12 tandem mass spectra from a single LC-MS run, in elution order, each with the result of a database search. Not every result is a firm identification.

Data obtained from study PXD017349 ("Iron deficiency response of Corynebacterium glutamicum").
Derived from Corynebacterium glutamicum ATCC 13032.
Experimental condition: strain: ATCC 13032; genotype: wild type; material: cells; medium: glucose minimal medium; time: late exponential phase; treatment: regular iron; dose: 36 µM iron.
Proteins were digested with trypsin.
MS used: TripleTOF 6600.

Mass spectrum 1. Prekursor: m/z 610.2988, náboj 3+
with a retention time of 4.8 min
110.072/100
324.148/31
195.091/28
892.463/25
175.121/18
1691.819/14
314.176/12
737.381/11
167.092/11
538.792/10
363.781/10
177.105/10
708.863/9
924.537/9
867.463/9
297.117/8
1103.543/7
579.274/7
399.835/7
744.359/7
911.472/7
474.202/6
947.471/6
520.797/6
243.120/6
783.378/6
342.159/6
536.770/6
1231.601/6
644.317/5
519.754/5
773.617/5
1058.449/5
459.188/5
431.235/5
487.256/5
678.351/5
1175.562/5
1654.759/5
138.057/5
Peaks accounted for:
175.121  y1
1103.543  y10
1231.601  y12
708.863  y14(2+)
744.359  y15(2+)
1691.819  y17
195.091  b2
342.159  b3
1654.759  b17
892.463  y8-17
324.148  b3-18
167.092  a2
110.072  imm(H)
Candidates, best first: {"HGFAGQGAGHGNQAAHRR": "90%"}
Share of listed intensity explained: 59%
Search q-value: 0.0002
Taxon: Corynebacterium glutamicum

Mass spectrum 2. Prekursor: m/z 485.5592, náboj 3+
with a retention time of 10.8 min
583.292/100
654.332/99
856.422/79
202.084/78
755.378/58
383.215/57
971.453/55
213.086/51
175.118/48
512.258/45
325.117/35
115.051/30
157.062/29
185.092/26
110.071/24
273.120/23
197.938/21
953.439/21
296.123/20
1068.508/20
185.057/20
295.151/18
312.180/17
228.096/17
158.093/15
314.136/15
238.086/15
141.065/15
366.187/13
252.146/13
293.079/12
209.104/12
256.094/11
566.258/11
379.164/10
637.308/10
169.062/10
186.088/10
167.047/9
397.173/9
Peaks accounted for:
175.118  y1
312.180  y2
383.215  y3
512.258  y4
583.292  y5
654.332  y6
755.378  y7
856.422  y8
971.453  y9
1068.508  y10
202.084  b2
273.120  b3
158.093  y1-17
295.151  y2-17
366.187  y3-17
637.308  y6-17
953.439  y9-18
185.057  b2-17
256.094  b3-17
185.092  int. PD-28
186.088  int. NA
209.104  int. AH
213.086  int. PD
296.123  int. PDT-18
314.136  int. PDT
110.071  imm(H)
Candidates, best first: {"SNANPDTTAAEAHR": "99%"}
Share of listed intensity explained: 80%
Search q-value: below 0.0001
Taxon: Corynebacterium glutamicum

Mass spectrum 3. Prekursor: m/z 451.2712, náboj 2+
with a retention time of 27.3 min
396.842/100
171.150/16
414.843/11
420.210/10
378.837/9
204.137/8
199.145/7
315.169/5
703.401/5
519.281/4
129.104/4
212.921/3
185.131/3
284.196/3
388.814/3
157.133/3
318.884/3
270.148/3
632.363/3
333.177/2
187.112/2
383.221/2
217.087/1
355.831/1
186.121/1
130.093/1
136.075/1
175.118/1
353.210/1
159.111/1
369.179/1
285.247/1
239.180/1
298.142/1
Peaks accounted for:
204.137  y2
333.177  y3
420.210  y4
519.281  y5
632.363  y6
703.401  y7
199.145  b2
129.104  y1-18
315.169  y3-18
171.150  a2
284.196  int. VAL
Candidates, best first: {"VVALVSEGK": "99%"}
Share of listed intensity explained: 30%
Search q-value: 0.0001
Taxon: Corynebacterium glutamicum

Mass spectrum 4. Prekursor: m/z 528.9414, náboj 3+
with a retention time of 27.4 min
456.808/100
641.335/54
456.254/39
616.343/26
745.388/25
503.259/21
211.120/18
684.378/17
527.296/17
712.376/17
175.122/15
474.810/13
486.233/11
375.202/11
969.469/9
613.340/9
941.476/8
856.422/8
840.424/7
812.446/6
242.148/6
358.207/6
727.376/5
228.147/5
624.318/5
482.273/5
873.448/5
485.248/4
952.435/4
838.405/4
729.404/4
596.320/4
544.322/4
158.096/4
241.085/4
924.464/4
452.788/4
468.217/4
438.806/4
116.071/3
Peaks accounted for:
175.122  y1
375.202  y3
503.259  y4
616.343  y5
745.388  y6
873.448  y7
228.147  b2
456.254  b4
527.296  b5
641.335  b6
712.376  b7
840.424  b8
969.469  b9
485.248  b9(2+)
486.233  y4-17
727.376  y6-18
856.422  y7-17
211.120  b2-17
624.318  b6-17
952.435  b9-17
613.340  a6
684.378  a7
242.148  int. LQ
Candidates, best first: {"ARIDANAQELQAER": "99%"}
Share of listed intensity explained: 66%
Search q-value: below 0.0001
Taxon: Corynebacterium glutamicum

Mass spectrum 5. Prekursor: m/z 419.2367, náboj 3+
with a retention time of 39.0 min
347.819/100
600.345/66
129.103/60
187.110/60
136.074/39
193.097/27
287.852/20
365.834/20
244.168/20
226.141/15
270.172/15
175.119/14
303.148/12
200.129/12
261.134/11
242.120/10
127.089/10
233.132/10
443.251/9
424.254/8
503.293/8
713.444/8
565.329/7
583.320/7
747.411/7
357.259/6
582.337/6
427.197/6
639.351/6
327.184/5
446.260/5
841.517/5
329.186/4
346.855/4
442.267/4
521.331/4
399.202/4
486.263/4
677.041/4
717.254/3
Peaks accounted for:
175.119  y1
503.293  y5
600.345  y6
841.517  y8
486.263  y5-17
582.337  y6-18
583.320  y6-17
187.110  a2
442.267  int. EAKL
Candidates, best first: {"DVEAKLPGSIAR": "55%", "DVEAKLPGSLAR": "35%"}

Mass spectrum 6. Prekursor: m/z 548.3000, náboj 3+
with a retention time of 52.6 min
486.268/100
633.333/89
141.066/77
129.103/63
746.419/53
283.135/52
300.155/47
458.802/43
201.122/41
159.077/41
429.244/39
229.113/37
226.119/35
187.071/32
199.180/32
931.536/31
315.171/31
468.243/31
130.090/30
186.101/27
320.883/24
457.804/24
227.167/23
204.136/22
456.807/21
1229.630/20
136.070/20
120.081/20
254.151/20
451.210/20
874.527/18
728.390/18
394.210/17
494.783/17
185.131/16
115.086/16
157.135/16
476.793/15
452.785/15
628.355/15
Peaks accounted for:
204.136  y2
429.244  y4
486.268  y5
633.333  y6
746.419  y7
874.527  y8
931.536  y9
187.071  b2
300.155  b3
129.103  y1-18
315.171  y3-17
159.077  a2
226.119  int. PQ
120.081  imm(F)
Candidates, best first: {"ADLLANNGKIFGPQGK": "99%"}
Share of listed intensity explained: 47%
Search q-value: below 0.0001
Taxon: Corynebacterium glutamicum

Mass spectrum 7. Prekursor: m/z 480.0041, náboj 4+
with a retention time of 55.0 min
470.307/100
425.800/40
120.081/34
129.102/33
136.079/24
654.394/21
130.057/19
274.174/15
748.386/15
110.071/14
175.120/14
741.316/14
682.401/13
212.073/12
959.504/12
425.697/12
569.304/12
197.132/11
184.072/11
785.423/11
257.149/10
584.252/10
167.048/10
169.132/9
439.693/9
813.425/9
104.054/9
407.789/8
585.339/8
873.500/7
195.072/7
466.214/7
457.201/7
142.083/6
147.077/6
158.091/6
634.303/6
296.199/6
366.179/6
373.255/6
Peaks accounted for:
175.120  y1
373.255  y3
470.307  y4
585.339  y5
748.386  y6
158.091  y1-17
813.425  b14-18(2+)
569.304  int. PDRIS
104.054  imm(M)
Candidates, best first: {"NNPDRISLMKYDPVVR": "90%"}
Share of listed intensity explained: 30%
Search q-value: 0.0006
Taxon: Corynebacterium glutamicum

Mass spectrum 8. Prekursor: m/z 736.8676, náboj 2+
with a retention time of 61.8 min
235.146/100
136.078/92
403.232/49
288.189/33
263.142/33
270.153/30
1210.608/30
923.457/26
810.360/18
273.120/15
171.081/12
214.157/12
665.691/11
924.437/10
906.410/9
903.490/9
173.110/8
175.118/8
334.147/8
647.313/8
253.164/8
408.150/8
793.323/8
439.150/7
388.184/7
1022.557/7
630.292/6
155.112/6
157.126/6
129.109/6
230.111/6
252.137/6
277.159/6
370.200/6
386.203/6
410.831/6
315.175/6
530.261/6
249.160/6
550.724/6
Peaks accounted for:
403.232  y3
647.313  y5
923.457  y7
1210.608  y10
263.142  b2
273.120  y2-17
386.203  y3-17
235.146  a2
249.160  int. LY-28
277.159  int. LY
136.078  imm(Y)
Candidates, best first: {"YVSTVLYEDIRD": "90%"}
Share of listed intensity explained: 57%
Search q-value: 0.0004
Taxon: Corynebacterium glutamicum

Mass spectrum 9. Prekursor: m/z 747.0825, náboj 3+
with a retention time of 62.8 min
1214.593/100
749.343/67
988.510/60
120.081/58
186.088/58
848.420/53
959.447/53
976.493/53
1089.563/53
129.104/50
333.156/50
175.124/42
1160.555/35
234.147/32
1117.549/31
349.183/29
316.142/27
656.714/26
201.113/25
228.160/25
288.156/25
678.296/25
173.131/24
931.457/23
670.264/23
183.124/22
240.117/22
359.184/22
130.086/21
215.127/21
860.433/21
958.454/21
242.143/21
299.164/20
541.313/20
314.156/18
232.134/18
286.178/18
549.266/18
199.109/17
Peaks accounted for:
860.433  y7
988.510  y9
1117.549  y10
1214.593  y11
173.131  a2
Candidates, best first: {"SIVKINAISVPEGAGEELEKR": "60%"}

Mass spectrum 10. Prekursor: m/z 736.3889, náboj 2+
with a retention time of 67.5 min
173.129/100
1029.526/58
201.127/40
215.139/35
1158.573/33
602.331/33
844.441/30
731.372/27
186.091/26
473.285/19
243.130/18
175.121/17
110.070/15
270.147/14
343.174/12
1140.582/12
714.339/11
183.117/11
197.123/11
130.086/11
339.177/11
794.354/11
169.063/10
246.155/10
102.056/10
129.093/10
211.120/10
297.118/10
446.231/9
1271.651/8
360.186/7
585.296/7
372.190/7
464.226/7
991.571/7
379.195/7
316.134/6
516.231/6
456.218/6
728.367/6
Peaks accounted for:
175.121  y1
246.155  y2
473.285  y4
602.331  y5
731.372  y6
844.441  y7
1029.526  y9
1158.573  y10
1271.651  y11
201.127  b2
343.174  y3-17
585.296  y5-17
714.339  y6-17
1140.582  y10-18
173.129  a2
102.056  imm(E)
Candidates, best first: {"SLLEGQLEELNAR": "99%"}
Share of listed intensity explained: 61%
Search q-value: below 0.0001
Taxon: Corynebacterium glutamicum

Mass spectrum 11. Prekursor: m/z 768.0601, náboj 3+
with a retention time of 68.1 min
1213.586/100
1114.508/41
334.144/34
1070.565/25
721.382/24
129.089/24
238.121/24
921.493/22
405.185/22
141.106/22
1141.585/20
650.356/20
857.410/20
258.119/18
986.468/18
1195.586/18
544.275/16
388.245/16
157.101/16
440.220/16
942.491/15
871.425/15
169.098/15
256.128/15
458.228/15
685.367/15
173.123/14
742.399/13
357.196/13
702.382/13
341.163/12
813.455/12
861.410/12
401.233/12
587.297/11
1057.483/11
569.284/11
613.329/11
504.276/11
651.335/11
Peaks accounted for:
650.356  y6
721.382  y7
921.493  y9
458.228  b5
357.196  b7(2+)
1213.586  b13
440.220  b5-18
1195.586  b13-18
256.128  int. PAS
Candidates, best first: {"VGAETVRGAEGADPASIAFDAVAK": "90%"}
Share of listed intensity explained: 31%
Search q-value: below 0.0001
Taxon: Corynebacterium glutamicum

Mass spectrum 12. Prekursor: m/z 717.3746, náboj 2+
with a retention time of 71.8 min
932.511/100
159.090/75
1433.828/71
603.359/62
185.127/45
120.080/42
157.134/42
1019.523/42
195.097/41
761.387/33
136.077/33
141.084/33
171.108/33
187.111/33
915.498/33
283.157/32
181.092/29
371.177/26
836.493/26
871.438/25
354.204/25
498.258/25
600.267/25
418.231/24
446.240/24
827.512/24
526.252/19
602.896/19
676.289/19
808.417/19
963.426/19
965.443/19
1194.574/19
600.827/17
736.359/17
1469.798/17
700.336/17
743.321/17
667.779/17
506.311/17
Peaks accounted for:
506.311  y4
603.359  y5
418.231  y7(2+)
932.511  y8
1019.523  y9
185.127  b2
157.134  a2
120.080  imm(F)
Candidates, best first: {"ALETSPTMPAIFR": "99%"}
Share of listed intensity explained: 30%
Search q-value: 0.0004
Taxon: Corynebacterium glutamicum